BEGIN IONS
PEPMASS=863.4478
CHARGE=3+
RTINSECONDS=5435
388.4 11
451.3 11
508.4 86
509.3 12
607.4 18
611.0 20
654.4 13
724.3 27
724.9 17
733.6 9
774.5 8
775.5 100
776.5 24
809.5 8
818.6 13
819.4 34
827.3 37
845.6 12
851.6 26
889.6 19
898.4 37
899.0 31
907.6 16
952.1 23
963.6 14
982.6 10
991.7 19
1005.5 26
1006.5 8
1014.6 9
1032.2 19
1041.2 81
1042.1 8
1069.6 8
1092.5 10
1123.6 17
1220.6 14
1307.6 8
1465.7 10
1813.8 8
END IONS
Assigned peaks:
451.3	y1+
508.4	y2+
607.4	y3+
775.5	y5+
388.4	y5++
963.6	y7+
1123.6	y8+
819.4	b6+
1005.5	b7+
1092.5	b8+
1220.6	b10+
611.0	b10++
1307.6	b11+
654.4	b11++
1465.7	b13+
733.6	b13++
1813.8	b16+
907.6	b16++
991.7	b18++
1041.2	b19++
1069.6	b20++
845.6	y6-NH3+
724.3	b13-H2O++
898.4	b16-H2O++
982.6	b18-H2O++
1032.2	b19-H2O++
509.3	y2+ iso1
776.5	y5+ iso1
1006.5	b7+ iso1
Likeliest peptide: [TMTpro]-SSSGPVWSGASSAC[Carbamidomethyl]TSPAVGK[TMTpro]
Probability correct: 99%
Modifications: a TMTpro tag on the N-terminus, carbamidomethylation on C14 and a TMTpro tag on K21
Calculated monoisotopic mass: 2587.3197 Da
Precursor error: +0.7 ppm
Bonds covered: 11 of 20
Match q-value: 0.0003
Species: Homo sapiens
Residues whose order the peaks leave open: S1-V6, G9-A10, S12-A13, T15-S16, P17-A18

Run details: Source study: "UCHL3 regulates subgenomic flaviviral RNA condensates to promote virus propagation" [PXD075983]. Sample from Homo sapiens. The sample: strain: HEK293; material: streptavidin pulldown of cell lysate; extract: biotinylated proteins (BASU proximity labelling, streptavidin enrichment); mixed conditions: ZIKV sfRNA-BoxB or control RNA motif, Zika virus or mock infection. Digestion protease: trypsin. Setup: Q Exactive HF, CID. Low-resolution MS/MS; allow 0.5 m/z on fragment masses.